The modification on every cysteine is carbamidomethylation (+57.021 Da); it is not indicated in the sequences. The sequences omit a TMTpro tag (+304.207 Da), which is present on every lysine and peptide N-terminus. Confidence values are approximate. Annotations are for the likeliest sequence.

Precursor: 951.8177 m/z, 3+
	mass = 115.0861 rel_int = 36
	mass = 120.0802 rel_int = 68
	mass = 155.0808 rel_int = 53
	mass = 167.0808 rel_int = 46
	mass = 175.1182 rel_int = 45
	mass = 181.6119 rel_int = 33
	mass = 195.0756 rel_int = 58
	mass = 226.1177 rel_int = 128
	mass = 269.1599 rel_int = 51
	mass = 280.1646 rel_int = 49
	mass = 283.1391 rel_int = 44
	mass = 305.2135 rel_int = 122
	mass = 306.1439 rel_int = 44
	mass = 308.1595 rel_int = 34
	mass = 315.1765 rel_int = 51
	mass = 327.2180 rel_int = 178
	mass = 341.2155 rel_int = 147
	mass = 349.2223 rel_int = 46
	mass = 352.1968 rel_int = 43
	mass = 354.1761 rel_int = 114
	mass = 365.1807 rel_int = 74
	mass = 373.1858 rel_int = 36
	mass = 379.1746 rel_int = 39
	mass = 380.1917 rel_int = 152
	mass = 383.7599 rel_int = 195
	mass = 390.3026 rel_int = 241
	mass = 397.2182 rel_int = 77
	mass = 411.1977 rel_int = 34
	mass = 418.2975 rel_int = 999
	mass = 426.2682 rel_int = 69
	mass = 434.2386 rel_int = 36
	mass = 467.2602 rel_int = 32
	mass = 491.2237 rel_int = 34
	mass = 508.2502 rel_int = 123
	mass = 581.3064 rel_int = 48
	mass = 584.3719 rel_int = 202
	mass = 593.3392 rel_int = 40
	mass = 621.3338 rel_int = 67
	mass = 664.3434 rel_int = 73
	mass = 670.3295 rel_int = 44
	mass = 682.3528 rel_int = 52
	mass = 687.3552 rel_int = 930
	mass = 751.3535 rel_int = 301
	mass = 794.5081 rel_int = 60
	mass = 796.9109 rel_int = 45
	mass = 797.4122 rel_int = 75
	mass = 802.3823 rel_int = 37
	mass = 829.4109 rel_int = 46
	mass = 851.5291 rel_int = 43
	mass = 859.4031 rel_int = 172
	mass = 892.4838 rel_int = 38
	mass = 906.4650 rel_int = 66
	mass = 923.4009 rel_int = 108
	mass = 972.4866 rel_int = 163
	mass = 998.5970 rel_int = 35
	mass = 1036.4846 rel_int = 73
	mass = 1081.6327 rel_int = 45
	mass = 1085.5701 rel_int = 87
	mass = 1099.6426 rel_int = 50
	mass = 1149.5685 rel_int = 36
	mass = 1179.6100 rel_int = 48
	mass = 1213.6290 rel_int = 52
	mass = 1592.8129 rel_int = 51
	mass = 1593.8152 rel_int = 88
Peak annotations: y1 = 175.12, y3 = 379.17, y6 = 751.35, y8 = 923.40, y9 = 1036.48, y10 = 1149.57, b1 = 418.30, b3 = 682.35, b5 = 892.48, y3-CH4SO = 315.18, y6-CH4SO = 687.36, y7-CH4SO = 802.38, y8-CH4SO = 859.40, y9-CH4SO = 972.49, y10-CH4SO = 1085.57, y11-CH4SO = 1213.63, y15-CH4SO = 1592.81, b3-H3PO4 = 584.37, b3-H2O = 664.34, b5-H3PO4 = 794.51, b6-H3PO4 = 851.53, b7-H3PO4 = 998.60, b8-H3PO4 = 1099.64, b8-H2O = 1179.61, a1 = 390.30, int(GPQ) = 283.14, int(GFT) = 306.14, int(PQQ) = 354.18, int(PFQ) = 373.19, int(PGPQ) = 380.19, int(GPQQ) = 411.20, int(PQQL) = 467.26, int(PGPQQ) = 508.25, int(PGPQQL) = 621.33, imm. F = 120.08, intact tag = 305.21, y15-CH4SO 13C = 1593.82
Best match: IPS(ph)PIGFTPGPQQLLGDPFQGM(ox)R
Chance of being right: 0.99
Modifications: phosphorylation on S3 and oxidation on M22
Precursor error: +2.0 ppm
Backbone bonds with an ion: 9 of 22
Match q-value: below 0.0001
Protein: Eukaryotic translation initiation factor 4E transporter (EIF4ENIF1, Q9NRA8)
Protein positions: 585-607
Observed mass: 2852.431 Da

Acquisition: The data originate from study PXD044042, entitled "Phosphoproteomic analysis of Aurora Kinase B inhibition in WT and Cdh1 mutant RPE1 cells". The specimen is from Homo sapiens. Recorded for this sample: strain: RPE1; material: cells; tmt mix: wild type and Cdh1 mutant, barasertib and untreated. The enzyme used for digestion was trypsin. Instrument and fragmentation method: Orbitrap Eclipse, HCD.